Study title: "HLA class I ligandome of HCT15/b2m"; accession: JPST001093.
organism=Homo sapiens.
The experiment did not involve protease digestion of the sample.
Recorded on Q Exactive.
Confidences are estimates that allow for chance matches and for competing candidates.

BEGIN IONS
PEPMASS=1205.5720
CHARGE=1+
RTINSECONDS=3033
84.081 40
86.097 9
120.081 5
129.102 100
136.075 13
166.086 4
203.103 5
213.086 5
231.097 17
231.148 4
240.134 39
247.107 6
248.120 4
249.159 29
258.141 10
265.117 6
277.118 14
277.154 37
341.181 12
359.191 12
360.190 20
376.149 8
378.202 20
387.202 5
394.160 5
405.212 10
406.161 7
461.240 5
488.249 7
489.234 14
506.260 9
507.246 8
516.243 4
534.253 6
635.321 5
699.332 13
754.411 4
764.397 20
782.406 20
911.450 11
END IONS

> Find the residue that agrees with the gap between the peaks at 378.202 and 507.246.
Gap of 129.044 observed, consistent with residue mass 129.043 for glutamate (E).

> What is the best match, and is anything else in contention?
LYTEKFEEF
Estimated probability: 99%

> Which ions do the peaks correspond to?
{"166.086": "y1 +F", "699.332": "y5", "277.154": "b2 +LY", "378.202": "b3 +T", "507.246": "b4 +E", "782.406": "b6 +KF", "911.450": "b7 +E", "277.118": "y2-H2O", "406.161": "y3-H2O", "489.234": "b4-H2O", "764.397": "b6-H2O", "249.159": "a2", "754.411": "a6", "341.181": "int(TEK-H2O)", "359.191": "int(TEK)", "376.149": "int(YTE-H2O)", "387.202": "int(EKF-H2O)", "394.160": "int(YTE)", "405.212": "int(EKF)", "506.260": "int(TEKF)", "534.253": "int(EKFE)", "84.081": "K-NH3 immonium", "86.097": "L/I immonium", "120.081": "F immonium", "136.075": "Y immonium"}

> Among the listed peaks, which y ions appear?
y1 and y5.